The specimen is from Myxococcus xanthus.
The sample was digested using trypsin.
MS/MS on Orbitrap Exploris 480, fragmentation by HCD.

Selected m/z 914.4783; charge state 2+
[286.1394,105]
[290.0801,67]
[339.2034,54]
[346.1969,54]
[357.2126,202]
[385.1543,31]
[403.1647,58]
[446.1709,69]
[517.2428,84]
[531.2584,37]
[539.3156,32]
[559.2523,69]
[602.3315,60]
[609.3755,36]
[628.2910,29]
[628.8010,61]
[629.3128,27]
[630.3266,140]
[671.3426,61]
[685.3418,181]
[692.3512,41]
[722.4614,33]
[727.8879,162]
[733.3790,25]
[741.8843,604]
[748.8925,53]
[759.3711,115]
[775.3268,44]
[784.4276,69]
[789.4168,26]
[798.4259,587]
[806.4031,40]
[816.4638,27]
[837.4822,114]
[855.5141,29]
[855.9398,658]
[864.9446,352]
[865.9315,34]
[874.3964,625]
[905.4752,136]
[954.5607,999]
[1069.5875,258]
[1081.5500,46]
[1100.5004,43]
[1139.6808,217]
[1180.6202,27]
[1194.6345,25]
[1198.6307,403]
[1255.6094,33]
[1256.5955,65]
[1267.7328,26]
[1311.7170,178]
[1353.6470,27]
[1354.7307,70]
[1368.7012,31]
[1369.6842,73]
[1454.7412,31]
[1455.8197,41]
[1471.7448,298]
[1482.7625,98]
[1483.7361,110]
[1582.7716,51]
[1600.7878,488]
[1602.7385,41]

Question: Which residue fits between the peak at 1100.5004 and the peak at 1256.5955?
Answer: The spacing of 156.0951 matches arginine (R), whose residue mass is 156.1011.

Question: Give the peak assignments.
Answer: y3 +LDV (346.1969), y8 (954.5607), y9 +D (1069.5875), y10 +E (1198.6307), y11 +I (1311.7170), y12 +C(cam) (1471.7448), y13 +E (1600.7878), y14²⁺ +K (864.9446), b3 +VKE (357.2126), b4 +C(cam) (517.2428), b5 +I (630.3266), b6 +E (759.3711), b7 +D (874.3964), b9 +PE (1100.5004), b10 +R (1256.5955), b10²⁺ (628.8010), b11 +L (1369.6842), b11²⁺ (685.3418), b12 +L (1482.7625), b12²⁺ (741.8843), b13²⁺ +L (798.4259), b14²⁺ +D (855.9398), y10-H2O (1180.6202), y13-H2O (1582.7716), b3-H2O (339.2034), b13-H2O²⁺ (789.4168), a5 (602.3315), prec-H2O²⁺ (905.4752), EC(cam) internal (290.0801), EC(cam)I-H2O internal (385.1543), EC(cam)I internal (403.1647), KEC(cam)I internal (531.2584), PERLL internal (609.3755)

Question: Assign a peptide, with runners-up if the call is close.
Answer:
- VKEC(cam)IEDPERLLLDV | 99%

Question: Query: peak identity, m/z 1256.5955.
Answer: The signal at m/z 1256.5955 is annotated b10: the first 10 residues (VKECIEDPER), charge 1+.

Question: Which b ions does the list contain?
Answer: b3, b4, b5, b6, b7, b9, b10, b11, b12, b13 and b14.

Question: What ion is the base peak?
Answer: The ion y8 accounts for m/z 954.5607: the last 8 residues (PERLLLDV), charge 1+.